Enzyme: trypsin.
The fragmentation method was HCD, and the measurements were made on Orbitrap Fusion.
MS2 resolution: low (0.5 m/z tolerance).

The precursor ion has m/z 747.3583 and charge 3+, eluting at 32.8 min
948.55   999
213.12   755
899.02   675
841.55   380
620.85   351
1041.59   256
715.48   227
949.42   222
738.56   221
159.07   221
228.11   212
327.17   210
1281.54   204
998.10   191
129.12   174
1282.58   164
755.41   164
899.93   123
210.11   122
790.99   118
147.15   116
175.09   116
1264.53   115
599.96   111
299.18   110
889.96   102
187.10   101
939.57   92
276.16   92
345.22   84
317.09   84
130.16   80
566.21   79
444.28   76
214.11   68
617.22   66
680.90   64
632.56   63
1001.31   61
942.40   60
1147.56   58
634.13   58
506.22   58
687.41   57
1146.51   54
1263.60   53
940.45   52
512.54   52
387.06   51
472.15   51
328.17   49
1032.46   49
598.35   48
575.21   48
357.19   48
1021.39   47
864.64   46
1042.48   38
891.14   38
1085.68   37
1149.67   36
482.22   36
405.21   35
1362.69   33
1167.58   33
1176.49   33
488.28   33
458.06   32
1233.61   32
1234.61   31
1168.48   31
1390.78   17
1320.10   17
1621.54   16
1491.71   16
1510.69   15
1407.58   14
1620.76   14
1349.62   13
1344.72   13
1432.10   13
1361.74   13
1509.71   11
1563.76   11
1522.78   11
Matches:
1. ASSVVN(deam)TAFEQREVSQTEEK - 0.98
PTMs: deamidation on N6
Molecular formula: C93H150N26O38
Monoisotopic mass: 2239.0604 Da
Mass error: -3.3 ppm
Explained intensity: 51%
Cleavages seen: 14 of 19
Order not fixed by the main ion series: A1-S2, Q11-S15
Labelled peaks:
* 129.12 = y1-H2O
* 147.15 = y1
* 159.07 = b2
* 228.11 = b3-H2O
* 276.16 = y2
* 317.09 = a4
* 327.17 = b4-H2O
* 345.22 = b4
* 405.21 = y3
* 444.28 = b5
* 488.28 = y4-H2O
* 506.22 = y4
* 599.96 = y15^3
* 634.13 = y5
* 755.41 = y12^2
* 790.99 = y13^2
* 841.55 = y14^2
* 889.96 = y15-H2O^2
* 899.02 = y15^2
* 939.57 = y16-H2O^2
* 948.55 = y16^2
* 998.10 = y17^2
* 1032.46 = y18-H2O^2
* 1041.59 = y18^2
* 1233.61 = y10
* 1234.61 = y10 M+1
* 1362.69 = y11
* 1509.71 = y12